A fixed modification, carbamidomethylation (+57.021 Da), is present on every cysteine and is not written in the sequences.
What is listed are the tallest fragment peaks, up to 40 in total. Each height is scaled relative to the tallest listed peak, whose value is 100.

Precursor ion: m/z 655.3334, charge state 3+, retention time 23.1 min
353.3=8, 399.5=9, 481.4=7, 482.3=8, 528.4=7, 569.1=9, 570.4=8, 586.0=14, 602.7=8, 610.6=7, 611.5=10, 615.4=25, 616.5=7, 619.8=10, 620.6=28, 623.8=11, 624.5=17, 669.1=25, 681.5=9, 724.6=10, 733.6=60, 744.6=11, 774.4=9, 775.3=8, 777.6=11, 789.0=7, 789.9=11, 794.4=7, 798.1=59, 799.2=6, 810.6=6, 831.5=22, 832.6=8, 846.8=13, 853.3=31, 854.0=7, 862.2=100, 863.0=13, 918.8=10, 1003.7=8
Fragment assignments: b_3-NH3+ at 353.3, y_3+ at 399.5, b_4-H2O+ at 481.4, b_4-NH3+ at 482.3, y_10++ at 586.0, y_5+ at 615.4, y_5+ isotope at 616.5, y_11++ at 669.1, y_12-H2O++ at 724.6, y_12++ at 733.6, y_6+ at 744.6, b_6-NH3+ at 777.6, y_13-H2O++ at 789.0, b_6+ at 794.4, y_13++ at 798.1, y_7+ at 831.5, y_7+ isotope at 832.6, y_14-H2O++ at 853.3, y_14++ at 862.2, y_15++ at 918.8
Match: QLQEER(+10.01)PELSESELTR(+10.01)
How sure: confident
PTMs: a heavy SILAC label on R6 and a heavy SILAC label on R16
Molecular formula: C68[13C]12H134N16[15N]8O32
Backbone bonds with an ion: 10 of 15
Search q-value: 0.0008
Taxon: Mus musculus
Observed mass: 1962.978 Da

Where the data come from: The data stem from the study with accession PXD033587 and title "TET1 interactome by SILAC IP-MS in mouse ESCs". The sample analysed here came from Mus musculus. Sample conditions: material: embryonic stem cells; silac mix: empty vector IP (light) vs Tet1 FLAG IP (heavy). Digestion was done with trypsin. Fragmentation was carried out by CID, with LTQ Orbitrap Velos as the instrument. Fragment m/z values are accurate only to about 0.5.